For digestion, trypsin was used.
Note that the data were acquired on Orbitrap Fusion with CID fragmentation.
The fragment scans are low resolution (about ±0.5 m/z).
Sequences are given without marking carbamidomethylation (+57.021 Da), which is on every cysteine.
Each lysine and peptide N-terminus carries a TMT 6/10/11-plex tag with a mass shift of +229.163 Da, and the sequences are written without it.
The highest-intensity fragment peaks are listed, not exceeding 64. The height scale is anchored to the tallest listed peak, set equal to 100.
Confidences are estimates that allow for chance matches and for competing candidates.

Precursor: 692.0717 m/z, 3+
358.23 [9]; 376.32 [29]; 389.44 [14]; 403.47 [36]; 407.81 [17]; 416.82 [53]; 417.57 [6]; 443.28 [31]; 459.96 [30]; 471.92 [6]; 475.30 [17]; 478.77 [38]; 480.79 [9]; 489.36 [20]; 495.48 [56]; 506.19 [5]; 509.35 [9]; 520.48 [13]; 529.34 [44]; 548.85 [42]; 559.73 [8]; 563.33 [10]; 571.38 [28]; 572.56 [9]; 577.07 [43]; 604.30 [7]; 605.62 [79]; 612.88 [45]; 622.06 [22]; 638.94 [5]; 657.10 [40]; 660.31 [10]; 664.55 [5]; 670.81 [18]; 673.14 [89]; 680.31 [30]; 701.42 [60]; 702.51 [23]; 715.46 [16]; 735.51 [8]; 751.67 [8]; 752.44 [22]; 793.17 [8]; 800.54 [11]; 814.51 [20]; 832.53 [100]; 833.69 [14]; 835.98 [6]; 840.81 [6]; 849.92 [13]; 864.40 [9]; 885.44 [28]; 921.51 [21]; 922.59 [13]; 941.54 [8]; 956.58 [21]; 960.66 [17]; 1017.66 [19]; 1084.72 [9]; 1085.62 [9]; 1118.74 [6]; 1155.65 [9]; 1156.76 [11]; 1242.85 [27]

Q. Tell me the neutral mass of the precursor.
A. 2073.193 Da. Working: subtract the proton mass 1.00728 from the m/z, then multiply by 3.

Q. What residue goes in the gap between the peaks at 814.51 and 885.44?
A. A gap of 70.93 fits alanine (A), residue mass 71.04.

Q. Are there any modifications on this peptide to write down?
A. Yes, it is modified: oxidation on M14.

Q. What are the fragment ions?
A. 358.23 -> y1-18 or b5^2 | 376.32 -> y1 | 416.82 -> y5^2 | 475.30 -> y2 | 478.77 -> b8^2 | 480.79 -> y6^2 | 489.36 -> a3 | 509.35 -> y7^2 | 520.48 -> b9-18^2 | 529.34 -> b9^2 | 548.85 -> b10-18^2 | 559.73 -> y8^2 | 604.30 -> y3-18 | 612.88 -> b11-18^2 | 622.06 -> b11^2 or y10-18^2 | 670.81 -> b12^2 | 680.31 -> y11^2 | 715.46 -> b5 | 735.51 -> y4 | 800.54 -> b14^2 | 814.51 -> b6 | 832.53 -> y5 | 833.69 -> y5+i | 849.92 -> b15^2 | 885.44 -> b7 | 956.58 -> b8 | 960.66 -> y6 | 1017.66 -> y7 | 1118.74 -> y8 | 1242.85 -> b11

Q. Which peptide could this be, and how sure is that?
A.
#1 TADVVVAATGQPLM[Oxidation]VK, secure